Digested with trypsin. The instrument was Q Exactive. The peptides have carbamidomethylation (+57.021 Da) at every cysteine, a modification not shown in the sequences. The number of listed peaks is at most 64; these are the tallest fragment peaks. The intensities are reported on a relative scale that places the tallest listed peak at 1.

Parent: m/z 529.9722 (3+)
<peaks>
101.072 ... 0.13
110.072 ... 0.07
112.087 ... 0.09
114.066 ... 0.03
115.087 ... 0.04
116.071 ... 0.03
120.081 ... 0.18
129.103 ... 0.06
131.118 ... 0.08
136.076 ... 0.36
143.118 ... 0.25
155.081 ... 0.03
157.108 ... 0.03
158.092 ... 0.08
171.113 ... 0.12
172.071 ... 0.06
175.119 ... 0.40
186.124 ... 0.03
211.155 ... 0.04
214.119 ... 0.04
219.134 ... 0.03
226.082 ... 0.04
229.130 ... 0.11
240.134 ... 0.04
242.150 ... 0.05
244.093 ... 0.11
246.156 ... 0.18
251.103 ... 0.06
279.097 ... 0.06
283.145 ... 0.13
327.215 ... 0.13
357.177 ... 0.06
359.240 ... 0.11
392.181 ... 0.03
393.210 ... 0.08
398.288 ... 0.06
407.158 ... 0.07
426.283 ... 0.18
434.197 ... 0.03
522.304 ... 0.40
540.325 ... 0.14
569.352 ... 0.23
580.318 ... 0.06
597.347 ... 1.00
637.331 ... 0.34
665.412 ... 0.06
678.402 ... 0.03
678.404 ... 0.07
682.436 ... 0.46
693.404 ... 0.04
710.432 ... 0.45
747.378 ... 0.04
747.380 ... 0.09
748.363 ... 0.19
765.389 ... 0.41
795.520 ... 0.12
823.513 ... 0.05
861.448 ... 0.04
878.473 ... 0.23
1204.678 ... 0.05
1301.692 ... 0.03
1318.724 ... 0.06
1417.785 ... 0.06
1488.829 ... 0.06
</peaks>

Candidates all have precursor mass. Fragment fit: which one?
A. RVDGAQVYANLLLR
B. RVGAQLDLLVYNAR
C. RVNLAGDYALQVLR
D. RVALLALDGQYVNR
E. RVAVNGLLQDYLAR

(E)
Matched b and y ions: 1 for A, 3 for B, 1 for C, 2 for D and 13 for E.

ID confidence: 99%
Assigned peaks: 175.119 y1 +R | 246.156 y2 +A | 359.240 y3 +L | 522.304 y4 +Y | 637.331 y5 +D | 765.389 y6 +Q | 878.473 y7 +L | 327.215 b3 +RVA | 426.283 b4 +V | 540.325 b5 +N | 597.347 b6 +G | 710.432 b7 +L | 823.513 b8 +L | 157.108 y1-H2O | 158.092 y1-NH3 | 229.130 y2-NH3 | 747.378 y6-H2O | 748.363 y6-NH3 | 861.448 y7-NH3 | 120.081 b2-NH3²⁺ | 580.318 b6-NH3 | 693.404 b7-NH3 | 398.288 a4 | 569.352 a6 | 682.436 a7 | 795.520 a8 | 143.118 VA-CO internal | 171.113 VA internal | 172.071 NG internal | 186.124 VN-CO internal | 214.119 VN internal | 242.150 LQ internal | 244.093 QD internal | 251.103 DY-CO internal | 279.097 DY internal | 357.177 LQD internal | 392.181 DYL internal | 407.158 QDY internal | 101.072 immonium Q | 112.087 immonium R-NH3 | 136.076 immonium Y